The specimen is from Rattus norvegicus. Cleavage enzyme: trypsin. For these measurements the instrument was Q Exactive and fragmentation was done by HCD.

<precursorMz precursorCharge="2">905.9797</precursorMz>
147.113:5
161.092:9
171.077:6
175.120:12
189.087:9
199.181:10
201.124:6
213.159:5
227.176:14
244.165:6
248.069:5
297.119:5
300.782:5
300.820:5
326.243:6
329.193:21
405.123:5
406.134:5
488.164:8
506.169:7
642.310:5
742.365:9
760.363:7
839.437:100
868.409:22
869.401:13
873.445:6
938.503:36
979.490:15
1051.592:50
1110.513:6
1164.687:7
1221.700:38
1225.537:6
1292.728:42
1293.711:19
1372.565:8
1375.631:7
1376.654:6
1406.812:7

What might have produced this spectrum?
GTSC[+57.0215]IAGILVPVQGEPGR, 0.99

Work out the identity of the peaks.
161.09 (internal TS-CO) | 171.08 (internal TS-H2O) | 175.12 (y1) | 189.09 (internal TS) | 199.18 (internal IL-CO) | 213.16 (internal LV) | 227.18 (internal IL) | 248.07 (internal SC[+57.0215]) | 326.24 (internal ILV) | 329.19 (y3) | 406.13 (b4) | 742.37 (b8-H2O) | 760.36 (b8) | 839.44 (y8) | 873.45 (b9) | 938.50 (y9) | 1051.59 (y10) | 1164.69 (y11) | 1221.70 (y12) | 1292.73 (y13)

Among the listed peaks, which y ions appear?
y1, y3, y8, y9, y10, y11, y12 and y13.

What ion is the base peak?
Peak at m/z 839.437, assigned y8: the last 8 residues (PVQGEPGR), charge 1+.

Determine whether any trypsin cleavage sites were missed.
None were missed.